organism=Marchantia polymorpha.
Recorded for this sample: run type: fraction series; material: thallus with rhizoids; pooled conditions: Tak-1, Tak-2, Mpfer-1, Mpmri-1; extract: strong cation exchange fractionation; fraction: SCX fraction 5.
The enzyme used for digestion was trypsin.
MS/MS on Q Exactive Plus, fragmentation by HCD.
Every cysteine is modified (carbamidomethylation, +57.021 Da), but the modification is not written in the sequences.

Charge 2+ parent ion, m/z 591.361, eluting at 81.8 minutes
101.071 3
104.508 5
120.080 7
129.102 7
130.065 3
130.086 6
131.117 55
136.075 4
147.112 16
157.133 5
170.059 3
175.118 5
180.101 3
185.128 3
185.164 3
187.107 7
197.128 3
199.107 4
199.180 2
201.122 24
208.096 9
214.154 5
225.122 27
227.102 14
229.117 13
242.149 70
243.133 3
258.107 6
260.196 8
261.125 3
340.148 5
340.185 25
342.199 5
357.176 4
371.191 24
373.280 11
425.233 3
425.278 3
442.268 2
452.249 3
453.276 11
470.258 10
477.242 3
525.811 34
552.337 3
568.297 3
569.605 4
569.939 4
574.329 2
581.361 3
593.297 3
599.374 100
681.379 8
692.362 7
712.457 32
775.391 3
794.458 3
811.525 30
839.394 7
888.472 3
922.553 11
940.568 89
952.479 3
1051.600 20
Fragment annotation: immonium Q at 101.071, y1-H2O at 129.102, y1-NH3 at 130.086, y1 at 147.112, int(PE-CO) at 199.107, int(EV-CO) at 201.122, a2 at 214.154, b2-NH3 at 225.122, int(PE) at 227.102, int(EV) at 229.117, b2 at 242.149, int(EL) at 243.133, int(QE) at 258.107, y2 at 260.196, int(IPE) at 340.185, int(EVI) at 342.199, int(QEV) at 357.176, b3 at 371.191, y3 at 373.280, b4-H2O at 452.249, b4 at 470.258, y9-H2O++ at 525.811, y5-H2O at 581.361, y5 at 599.374, y6 at 712.457, y7 at 811.525, y8-H2O at 922.553, y8 at 940.568, y9-NH3 at 1051.600
ID: LQEVIPELLK
Posterior probability: 99%
Mods: none
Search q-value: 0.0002
Protein: SEC7 domain-containing protein (AXG93_2446s1170, A0A176W8N8)
Location: 1428-1437
Protein's organism: Marchantia polymorpha
Order not fixed by the main ion series: L1-Q2, P6-E7